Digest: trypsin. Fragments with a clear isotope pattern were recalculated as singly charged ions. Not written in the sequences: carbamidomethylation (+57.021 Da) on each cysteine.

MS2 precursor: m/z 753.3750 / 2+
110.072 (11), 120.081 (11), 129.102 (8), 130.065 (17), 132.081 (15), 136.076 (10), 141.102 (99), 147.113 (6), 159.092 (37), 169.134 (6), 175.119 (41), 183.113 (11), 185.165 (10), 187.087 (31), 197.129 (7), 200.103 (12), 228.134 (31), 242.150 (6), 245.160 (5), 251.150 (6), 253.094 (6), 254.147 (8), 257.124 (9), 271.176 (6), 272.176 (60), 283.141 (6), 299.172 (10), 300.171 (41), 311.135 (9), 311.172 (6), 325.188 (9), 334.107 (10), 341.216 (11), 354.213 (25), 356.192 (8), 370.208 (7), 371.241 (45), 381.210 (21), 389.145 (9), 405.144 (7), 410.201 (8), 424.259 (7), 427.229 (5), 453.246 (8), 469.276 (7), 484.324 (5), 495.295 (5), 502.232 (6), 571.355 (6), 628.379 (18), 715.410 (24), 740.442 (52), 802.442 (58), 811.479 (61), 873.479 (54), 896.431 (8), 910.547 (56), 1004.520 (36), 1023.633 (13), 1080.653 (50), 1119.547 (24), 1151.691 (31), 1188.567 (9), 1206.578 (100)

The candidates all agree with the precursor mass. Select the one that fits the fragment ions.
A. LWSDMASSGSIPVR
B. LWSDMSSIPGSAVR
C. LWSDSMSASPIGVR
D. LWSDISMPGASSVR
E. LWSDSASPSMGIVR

Candidate A, LWSDMASSGSIPVR. Matched fragment ions of the b and y series: 13 for A, 7 for B, 7 for C, 6 for D and 6 for E.

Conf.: very strong
Marked peaks: 159.09 imm. W | 169.13 int. PV-CO | 175.12 y1 | 197.13 int. PV | 272.18 a2 | 300.17 b2 | 334.11 int. SDM | 354.21 y3-NH3 | 371.24 y3 | 389.15 int. WSD | 405.14 int. SDMA | 484.32 y4 | 502.23 b4 | 571.36 y5 | 628.38 y6 | 715.41 y7 | 802.44 y8 | 873.48 y9 | 1004.52 y10 | 1119.55 y11 | 1188.57 y12-H2O | 1206.58 y12